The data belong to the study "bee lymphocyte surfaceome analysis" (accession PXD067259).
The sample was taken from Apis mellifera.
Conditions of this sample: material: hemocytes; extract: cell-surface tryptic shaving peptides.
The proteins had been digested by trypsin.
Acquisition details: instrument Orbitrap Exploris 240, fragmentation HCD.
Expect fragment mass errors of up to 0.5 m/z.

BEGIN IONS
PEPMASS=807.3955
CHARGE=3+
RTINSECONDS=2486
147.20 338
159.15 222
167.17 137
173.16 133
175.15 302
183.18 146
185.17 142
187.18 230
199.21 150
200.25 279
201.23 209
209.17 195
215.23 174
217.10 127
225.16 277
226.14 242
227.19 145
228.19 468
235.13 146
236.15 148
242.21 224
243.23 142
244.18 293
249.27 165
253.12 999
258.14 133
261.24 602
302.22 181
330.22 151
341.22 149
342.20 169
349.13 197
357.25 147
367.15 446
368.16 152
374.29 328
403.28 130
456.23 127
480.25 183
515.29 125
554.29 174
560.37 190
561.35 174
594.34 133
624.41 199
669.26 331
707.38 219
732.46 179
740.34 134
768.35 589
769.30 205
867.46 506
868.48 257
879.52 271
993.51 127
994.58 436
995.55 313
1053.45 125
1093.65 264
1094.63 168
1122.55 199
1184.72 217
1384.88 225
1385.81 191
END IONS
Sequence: DHNINIIDTPGHVDFTVEVER
Confidence: 0.99
Calculated mass: 2419.1768 Da; Precursor error: -5.0 ppm; Source protein: Elongation factor G, mitochondrial (411351, A0A7M7H4H6); Residues: 113-133; Taxon: Apis mellifera; Order taken from the database: D1-H2, I7-T9, P10-H12, T16-E18, V19-E20
Identified fragments:
175.15 → y1
403.28 → y3
732.46 → y6
879.52 → y7
994.58 → y8
1093.65 → y9
1384.88 → y12
253.12 → b2
367.15 → b3
480.25 → b4
594.34 → b5
707.38 → b6
515.29 → y4-NH3
235.13 → b2-H2O
349.13 → b3-H2O
225.16 → a2
368.16 → b3 isotope
995.55 → y8 isotope
1094.63 → y9 isotope
1385.81 → y12 isotope